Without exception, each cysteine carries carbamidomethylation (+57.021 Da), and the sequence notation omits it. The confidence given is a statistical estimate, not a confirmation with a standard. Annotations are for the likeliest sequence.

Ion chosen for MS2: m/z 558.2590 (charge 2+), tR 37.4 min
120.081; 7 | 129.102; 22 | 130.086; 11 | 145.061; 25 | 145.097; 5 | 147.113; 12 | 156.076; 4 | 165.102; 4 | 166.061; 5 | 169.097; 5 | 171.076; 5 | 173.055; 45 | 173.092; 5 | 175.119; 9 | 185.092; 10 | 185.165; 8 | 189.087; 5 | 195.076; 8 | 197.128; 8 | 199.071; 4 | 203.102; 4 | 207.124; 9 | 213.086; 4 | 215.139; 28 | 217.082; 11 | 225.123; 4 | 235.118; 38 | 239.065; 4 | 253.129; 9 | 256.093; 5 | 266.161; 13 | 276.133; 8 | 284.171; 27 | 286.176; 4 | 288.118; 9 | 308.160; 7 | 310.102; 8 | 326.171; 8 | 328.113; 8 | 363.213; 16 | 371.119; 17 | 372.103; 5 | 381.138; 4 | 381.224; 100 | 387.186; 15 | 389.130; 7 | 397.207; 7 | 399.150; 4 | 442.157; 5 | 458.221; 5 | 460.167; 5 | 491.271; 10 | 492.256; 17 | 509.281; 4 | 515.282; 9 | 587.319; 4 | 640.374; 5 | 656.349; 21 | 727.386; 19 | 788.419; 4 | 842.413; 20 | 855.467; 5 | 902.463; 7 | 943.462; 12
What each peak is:
y1 +K: 147.11
y2 +H: 284.17
y3 +P: 381.22
y4 +Q: 509.28
y5 +F: 656.35
y6 +A: 727.39
y7 +D: 842.41
y8 +T: 943.46
b1 +(+43.01)-E: 173.06
b3 +TD: 389.13
b4 +A: 460.17
y1-18: 129.10
y1-17: 130.09
y2-18: 266.16
y3-18: 363.21
y4-18: 491.27
y4-17: 492.26
b2-18: 256.09
b3-18: 371.12
b4-18: 442.16
a1: 145.06
internal TD-28: 189.09
internal TD-18: 199.07
internal PH-28: 207.12
internal TD: 217.08
internal PH: 235.12
internal FQ: 276.13
internal TDA: 288.12
imm F: 120.08
Proposed peptides: {"(+43.01)-ETDAFQPHK": "firm, 99%"}
Chemical formula: C48H70N14O17 | Theoretical neutral mass: 1114.5043 Da | Precursor error: -0.8 ppm | Backbone bonds with an ion: 8 of 8 | Protein: Nidogen-1 (NID1, P14543) | Protein positions: 1183-1191 | Species: Homo sapiens | Measured neutral mass: 1114.503 Da

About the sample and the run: Source organism: Homo sapiens. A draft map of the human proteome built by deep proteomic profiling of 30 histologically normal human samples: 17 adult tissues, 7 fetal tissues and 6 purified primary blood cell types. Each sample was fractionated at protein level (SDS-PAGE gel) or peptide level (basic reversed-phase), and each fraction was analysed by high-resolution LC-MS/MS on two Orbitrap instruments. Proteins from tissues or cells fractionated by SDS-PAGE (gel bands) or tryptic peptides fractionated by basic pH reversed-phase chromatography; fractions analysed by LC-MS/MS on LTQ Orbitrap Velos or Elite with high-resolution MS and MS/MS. Recorded for this sample: clinical group: histologically normal; time: fetal; material: placenta; extract: basic reversed-phase peptide fractionation; method: basic reversed-phase fractionation, LTQ Orbitrap Elite; fraction: 03. Digestion enzyme: trypsin. Fragmentation was carried out by HCD.